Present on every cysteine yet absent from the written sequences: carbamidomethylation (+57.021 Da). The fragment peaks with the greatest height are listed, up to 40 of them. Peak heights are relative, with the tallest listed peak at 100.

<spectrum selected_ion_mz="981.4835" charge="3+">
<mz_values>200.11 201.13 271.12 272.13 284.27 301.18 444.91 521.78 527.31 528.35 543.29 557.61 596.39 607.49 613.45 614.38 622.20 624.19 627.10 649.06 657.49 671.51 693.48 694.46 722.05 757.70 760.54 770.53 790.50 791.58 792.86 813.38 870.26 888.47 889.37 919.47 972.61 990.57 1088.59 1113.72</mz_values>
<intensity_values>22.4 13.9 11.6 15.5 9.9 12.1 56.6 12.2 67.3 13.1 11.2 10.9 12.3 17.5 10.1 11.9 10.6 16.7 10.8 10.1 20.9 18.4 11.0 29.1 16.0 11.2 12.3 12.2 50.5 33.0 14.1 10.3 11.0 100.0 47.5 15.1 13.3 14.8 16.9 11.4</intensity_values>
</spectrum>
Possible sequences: unidentified
Observed mass: 2941.429 Da

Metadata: Source organism: Homo sapiens. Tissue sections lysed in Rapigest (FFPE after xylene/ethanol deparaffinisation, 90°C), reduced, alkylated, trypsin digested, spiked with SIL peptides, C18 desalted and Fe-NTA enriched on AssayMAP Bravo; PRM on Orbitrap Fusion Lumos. Recorded for this sample: material: formalin-fixed paraffin-embedded brain tissue; clinical group: glioblastoma multiforme. Instrument used: Orbitrap Fusion Lumos. The fragment scans are low resolution (about ±0.5 m/z).